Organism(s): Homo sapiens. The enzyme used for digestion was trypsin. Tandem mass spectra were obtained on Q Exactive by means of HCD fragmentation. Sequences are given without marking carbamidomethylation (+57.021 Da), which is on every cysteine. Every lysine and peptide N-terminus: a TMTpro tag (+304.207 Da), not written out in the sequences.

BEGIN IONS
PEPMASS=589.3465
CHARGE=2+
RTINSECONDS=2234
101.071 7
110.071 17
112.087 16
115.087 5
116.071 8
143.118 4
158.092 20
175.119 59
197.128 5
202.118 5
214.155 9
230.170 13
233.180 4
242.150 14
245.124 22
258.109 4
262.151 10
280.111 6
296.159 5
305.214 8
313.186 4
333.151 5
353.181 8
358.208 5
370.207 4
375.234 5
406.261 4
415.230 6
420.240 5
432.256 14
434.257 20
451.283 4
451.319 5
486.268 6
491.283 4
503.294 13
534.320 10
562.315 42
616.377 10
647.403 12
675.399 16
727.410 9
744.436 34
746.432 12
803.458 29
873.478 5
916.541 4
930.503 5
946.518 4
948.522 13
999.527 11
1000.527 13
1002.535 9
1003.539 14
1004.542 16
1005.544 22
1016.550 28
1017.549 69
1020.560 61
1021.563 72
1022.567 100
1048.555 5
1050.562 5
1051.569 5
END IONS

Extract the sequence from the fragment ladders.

The precursor's neutral mass is 1176.678 Da, given m/z 589.3465 and charge 2+.

Beginning at water plus a proton (19.018), read the y ions from the C-terminus:
y1 175.119: +156.101 = R
y2 262.151: +87.032 = S
y3 375.234: +113.083 = L/I
y4 432.256: +57.022 = G
y5 503.294: +71.038 = A
y6 616.377: +113.083 = L/I
y7 744.436: +128.059 = Q
Delta (MH+ - last y): 433.25 = E with the terminal +304.21

b series, N-terminal residue first, counted from a proton (1.007):
b1 434.257: +433.250 = E with the terminal +304.21
b2 562.315: +128.058 = Q
b3 675.399: +113.084 = L/I
b4 746.432: +71.033 = A
b5 803.458: +57.026 = G
b6 916.541: +113.083 = L/I
(MH+ - H2O) less the final b ion: 243.13 = possibly R + S (order not shown)

Assigned peptide EQIAGLSR, theoretical mass 1176.679 Da. The steps do not tell L from I, so the letters chosen there are not shown by the ladders.

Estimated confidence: almost certain
Ions assigned:
- 175.12: y1
- 262.15: y2
- 375.23: y3
- 432.26: y4
- 503.29: y5
- 616.38: y6
- 744.44: y7
- 434.26: b1
- 562.32: b2
- 675.40: b3
- 746.43: b4
- 803.46: b5
- 916.54: b6
- 158.09: y1-NH3
- 245.12: y2-NH3
- 358.21: y3-NH3
- 415.23: y4-NH3
- 486.27: y5-NH3
- 727.41: y7-NH3
- 406.26: a1
- 534.32: a2
- 647.40: a3
- 242.15: internal IAG
- 313.19: internal QIA
- 370.21: internal QIAG
- 101.07: immonium Q
- 112.09: immonium R-NH3
- 305.21: cleaved tag